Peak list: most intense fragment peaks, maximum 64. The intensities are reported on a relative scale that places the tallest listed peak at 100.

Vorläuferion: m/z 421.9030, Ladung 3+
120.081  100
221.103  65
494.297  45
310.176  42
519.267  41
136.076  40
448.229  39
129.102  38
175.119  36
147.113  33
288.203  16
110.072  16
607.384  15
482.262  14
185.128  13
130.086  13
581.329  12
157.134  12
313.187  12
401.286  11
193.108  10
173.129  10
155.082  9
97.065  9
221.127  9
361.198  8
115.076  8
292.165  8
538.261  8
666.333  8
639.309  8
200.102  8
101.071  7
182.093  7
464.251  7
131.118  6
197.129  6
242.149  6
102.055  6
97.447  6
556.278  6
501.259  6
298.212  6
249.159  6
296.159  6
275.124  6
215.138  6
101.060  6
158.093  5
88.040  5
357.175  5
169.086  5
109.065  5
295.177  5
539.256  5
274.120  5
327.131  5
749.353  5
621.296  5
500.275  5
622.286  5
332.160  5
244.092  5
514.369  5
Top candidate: QALQDTLALYK 99%
Molecular formula: C57H94N14O18 | Theoretical neutral mass: 1262.6871 Da | Share of listed intensity explained: 36% | Cleavages seen: 7 of 10 | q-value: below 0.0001 | Protein's organism: Mus musculus | Neutral mass: 1262.687 Da
What each peak is: 88.040 imm D | 101.071 a1 | 129.102 y1-H2O | 130.086 y1-NH3 | 136.076 imm Y | 147.113 y1 | 182.093 b2-H2O | 200.102 b2 | 292.165 y2-H2O | 295.177 b3-H2O | 296.159 b3-NH3 | 298.212 internal LAL | 310.176 y2 | 313.187 b3 | 357.175 internal LQD | 494.297 y4 | 538.261 b5-H2O | 556.278 b5 | 607.384 y5 | 639.309 b6-H2O

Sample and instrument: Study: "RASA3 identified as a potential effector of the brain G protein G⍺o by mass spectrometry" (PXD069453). The sample is from Mus musculus. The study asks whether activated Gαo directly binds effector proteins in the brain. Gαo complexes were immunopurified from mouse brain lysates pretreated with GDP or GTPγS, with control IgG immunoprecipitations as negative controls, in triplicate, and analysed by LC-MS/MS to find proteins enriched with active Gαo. Sample details: material: whole brain lysate immunoprecipitate; treatment: anti-Gαo IP, GDP; dose: 100 µM nucleotide; extract: gel plug in-gel tryptic digest. The digesting enzyme was trypsin. Acquisition: HCD on Q Exactive Plus.